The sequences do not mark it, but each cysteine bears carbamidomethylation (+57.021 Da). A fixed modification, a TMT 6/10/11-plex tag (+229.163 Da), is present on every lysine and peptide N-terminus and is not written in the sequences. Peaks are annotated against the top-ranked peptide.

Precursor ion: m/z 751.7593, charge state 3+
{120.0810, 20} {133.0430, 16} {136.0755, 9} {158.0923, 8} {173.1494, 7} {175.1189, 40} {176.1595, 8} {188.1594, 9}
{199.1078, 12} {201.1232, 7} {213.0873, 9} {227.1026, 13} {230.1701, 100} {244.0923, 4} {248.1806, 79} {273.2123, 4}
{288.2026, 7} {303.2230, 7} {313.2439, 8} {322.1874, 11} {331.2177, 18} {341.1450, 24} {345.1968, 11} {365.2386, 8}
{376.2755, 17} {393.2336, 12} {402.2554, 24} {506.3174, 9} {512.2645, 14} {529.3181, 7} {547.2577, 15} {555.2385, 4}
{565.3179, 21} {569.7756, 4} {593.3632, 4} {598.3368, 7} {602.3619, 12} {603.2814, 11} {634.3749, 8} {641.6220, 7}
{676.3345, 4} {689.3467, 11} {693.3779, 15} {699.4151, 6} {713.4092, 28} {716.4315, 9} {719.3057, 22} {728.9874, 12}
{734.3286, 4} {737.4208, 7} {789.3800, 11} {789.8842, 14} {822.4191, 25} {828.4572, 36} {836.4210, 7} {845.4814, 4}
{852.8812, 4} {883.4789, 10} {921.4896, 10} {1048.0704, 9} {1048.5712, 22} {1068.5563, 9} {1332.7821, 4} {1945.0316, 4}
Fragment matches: 120.08 is imm. F | 136.08 is imm. Y | 158.09 is y1-NH3 | 175.12 is y1 | 230.17 is whole tag | 288.20 is y2 | 303.22 is a1 | 331.22 is b1 | 341.15 is PEN internal | 402.26 is b2 | 565.32 is b3 | 593.36 is y8 2+ | 602.36 is y5 | 693.38 is b4 | 713.41 is b8 2+ | 716.43 is y10 2+ | 822.42 is b5 | 828.46 is y7 | 883.48 is b11 2+ | 921.49 is b6 | 1068.56 is b7 | 1332.78 is y9
Proposed peptide: TAYQEVFKPENISLR
P(correct): 0.99
PTMs: only the fixed ones; Calculated monoisotopic mass: 2252.2571 Da; Mass error: -0.4 ppm; Cleavages seen: 12 of 14; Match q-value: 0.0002; Protein's organism: Homo sapiens; Stretches of unproven order: P9-E10, I12-S13

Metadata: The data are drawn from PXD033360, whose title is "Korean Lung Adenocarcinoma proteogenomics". Taxon: Homo sapiens. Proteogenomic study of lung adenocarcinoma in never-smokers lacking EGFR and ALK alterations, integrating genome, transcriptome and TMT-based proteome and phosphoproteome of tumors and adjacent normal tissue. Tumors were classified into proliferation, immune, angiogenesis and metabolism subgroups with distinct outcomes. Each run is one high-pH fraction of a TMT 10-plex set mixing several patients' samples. Protease: trypsin. Fragmentation: HCD; instrument: Q Exactive.